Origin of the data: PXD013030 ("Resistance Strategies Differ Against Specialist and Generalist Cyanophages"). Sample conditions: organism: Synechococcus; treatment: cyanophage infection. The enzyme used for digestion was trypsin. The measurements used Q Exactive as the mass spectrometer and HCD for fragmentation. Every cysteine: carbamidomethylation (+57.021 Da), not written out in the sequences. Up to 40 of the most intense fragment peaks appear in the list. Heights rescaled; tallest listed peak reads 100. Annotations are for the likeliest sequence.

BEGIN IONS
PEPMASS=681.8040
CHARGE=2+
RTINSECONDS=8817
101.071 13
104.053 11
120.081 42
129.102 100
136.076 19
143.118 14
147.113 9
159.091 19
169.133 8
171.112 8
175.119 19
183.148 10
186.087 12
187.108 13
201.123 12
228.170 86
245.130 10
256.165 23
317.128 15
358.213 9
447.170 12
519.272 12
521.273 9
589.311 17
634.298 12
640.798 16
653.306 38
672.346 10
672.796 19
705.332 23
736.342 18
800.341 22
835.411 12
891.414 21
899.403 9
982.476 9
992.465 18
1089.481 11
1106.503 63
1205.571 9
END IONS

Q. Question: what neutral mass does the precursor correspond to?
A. 1361.593 Da, calculated as (m/z − 1.00728) × 2.

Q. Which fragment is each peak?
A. y1+ (175.12); y5+ (653.31); y6+ (800.34); y7+ (899.40); b2+ (186.09); b3+ (317.13); y5-CH4SO+ (589.31); y6-CH4SO+ (736.34); y7-CH4SO+ (835.41); y8-CH4SO+ (982.48); b4-NH3+ (447.17); a1+ (101.07); prec-H2O++ (672.80); immonium M (104.05); immonium F (120.08)

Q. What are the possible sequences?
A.
* QGMFVM(+15.99)PFM(+15.99)SR 99%

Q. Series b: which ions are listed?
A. b2 and b3.